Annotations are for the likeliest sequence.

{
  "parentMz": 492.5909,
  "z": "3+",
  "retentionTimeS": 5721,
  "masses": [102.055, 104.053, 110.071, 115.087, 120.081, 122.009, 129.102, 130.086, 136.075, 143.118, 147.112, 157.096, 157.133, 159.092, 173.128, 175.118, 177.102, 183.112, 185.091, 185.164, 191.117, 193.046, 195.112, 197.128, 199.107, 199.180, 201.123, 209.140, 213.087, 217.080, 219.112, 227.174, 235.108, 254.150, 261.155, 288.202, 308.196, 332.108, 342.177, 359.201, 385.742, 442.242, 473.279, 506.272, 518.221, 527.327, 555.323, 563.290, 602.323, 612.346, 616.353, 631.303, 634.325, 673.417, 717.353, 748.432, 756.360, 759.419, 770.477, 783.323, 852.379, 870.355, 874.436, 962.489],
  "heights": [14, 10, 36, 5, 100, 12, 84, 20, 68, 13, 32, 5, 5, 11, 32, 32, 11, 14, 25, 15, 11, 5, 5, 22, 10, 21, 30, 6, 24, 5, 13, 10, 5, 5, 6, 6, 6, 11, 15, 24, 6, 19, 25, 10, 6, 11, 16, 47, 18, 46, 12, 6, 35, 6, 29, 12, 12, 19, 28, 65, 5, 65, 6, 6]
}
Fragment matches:
175.118	y1
473.279	y4
602.323	y5
717.353	y6
442.242	b4
555.323	b5
612.346	b6
759.419	b7
874.436	b8
120.081	b2-17(2+)
527.327	a5
102.055	immonium E
Best match: RVEGLGFDELNAR - 99%
Mods: none
Elemental formula: C63H102N20O21
Precursor error: -1.3 ppm
Share of listed intensity explained: 26%
Cleavages seen: 7 of 12
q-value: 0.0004
Protein match: Protein PAC2 (PAC2, P39937)
Protein positions: 105-117
Order taken from the database: R1-G4, L10-A12

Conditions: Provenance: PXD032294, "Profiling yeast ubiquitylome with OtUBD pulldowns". Organism of origin: Saccharomyces cerevisiae. Recorded for this sample: material: whole cell lysate, affinity pulldown eluate; medium: YPD; time: mid-exponential phase. Digestion enzyme: trypsin. Acquisition instrument: Q Exactive.